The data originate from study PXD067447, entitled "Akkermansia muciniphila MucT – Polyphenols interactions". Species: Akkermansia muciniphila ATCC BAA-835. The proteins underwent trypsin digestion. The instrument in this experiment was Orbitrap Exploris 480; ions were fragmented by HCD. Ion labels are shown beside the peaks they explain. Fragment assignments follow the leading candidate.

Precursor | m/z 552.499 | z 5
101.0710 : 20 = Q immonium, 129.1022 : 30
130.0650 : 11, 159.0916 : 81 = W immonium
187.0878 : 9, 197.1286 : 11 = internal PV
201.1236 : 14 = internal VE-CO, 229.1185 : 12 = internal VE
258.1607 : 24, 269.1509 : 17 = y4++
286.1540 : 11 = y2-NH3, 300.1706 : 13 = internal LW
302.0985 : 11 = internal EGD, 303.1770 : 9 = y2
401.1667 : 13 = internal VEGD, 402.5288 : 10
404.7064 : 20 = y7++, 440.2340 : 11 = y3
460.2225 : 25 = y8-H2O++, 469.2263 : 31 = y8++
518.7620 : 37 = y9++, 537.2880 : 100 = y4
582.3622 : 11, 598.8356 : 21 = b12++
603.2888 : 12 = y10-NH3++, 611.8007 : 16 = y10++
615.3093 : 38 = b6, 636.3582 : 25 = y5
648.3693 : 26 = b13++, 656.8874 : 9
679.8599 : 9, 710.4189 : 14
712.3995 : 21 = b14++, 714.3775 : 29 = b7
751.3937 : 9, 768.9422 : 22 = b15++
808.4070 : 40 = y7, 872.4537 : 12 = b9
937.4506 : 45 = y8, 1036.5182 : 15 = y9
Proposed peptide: KQEASAVGTKPVVQLWVEGDVPHQR (0.99)
Calculated mass: 2757.4562 Da; Cleavages seen: 14 of 24; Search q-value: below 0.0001; Taxon: Akkermansia muciniphila; Observed mass: 2757.459 Da